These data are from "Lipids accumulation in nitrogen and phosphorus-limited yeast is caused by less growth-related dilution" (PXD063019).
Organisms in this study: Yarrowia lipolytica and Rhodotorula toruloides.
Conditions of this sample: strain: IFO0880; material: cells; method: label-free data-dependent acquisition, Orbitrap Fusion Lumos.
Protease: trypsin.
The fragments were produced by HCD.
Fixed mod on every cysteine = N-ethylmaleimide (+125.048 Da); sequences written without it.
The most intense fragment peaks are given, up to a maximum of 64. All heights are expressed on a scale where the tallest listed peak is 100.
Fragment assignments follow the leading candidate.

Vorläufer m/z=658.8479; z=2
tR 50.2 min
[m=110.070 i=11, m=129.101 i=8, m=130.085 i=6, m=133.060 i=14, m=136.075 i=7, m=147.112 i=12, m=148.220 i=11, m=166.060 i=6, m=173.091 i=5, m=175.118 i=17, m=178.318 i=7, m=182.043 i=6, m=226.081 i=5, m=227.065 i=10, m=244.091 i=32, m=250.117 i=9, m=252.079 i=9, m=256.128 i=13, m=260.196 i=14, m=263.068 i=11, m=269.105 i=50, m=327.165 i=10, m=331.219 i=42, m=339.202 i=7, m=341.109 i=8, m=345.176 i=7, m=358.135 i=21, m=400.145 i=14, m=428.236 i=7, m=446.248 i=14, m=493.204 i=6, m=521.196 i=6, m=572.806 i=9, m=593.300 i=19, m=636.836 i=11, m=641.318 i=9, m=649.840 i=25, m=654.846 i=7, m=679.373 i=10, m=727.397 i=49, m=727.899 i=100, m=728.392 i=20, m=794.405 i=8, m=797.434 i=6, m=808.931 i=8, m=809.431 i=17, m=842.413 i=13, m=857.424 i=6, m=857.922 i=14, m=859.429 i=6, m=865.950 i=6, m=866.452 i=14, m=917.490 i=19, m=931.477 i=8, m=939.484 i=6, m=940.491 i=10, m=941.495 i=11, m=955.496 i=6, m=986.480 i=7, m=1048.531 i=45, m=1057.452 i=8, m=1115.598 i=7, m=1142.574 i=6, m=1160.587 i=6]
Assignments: 173.091 -> b2 | 175.118 -> y1 | 256.128 -> b3-H2O | 327.165 -> b4-H2O | 331.219 -> y2 | 345.176 -> b4 | 428.236 -> y3-H2O | 446.248 -> y3 | 572.806 -> y10++ | 649.840 -> prec-H2O++ | 842.413 -> y7-NH3 | 859.429 -> y7 | 955.496 -> y8-NH3 | 986.480 -> b10 | 1142.574 -> b11
Suggested sequence: ATTALNALDDRR (confidence 99%)
PTMs: none; Elemental formula: C53H93N19O20; Precursor error: -2.4 ppm; Intensity explained: 21%; Cleavages seen: 6 of 11; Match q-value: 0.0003; Precursor neutral mass: 1315.681 Da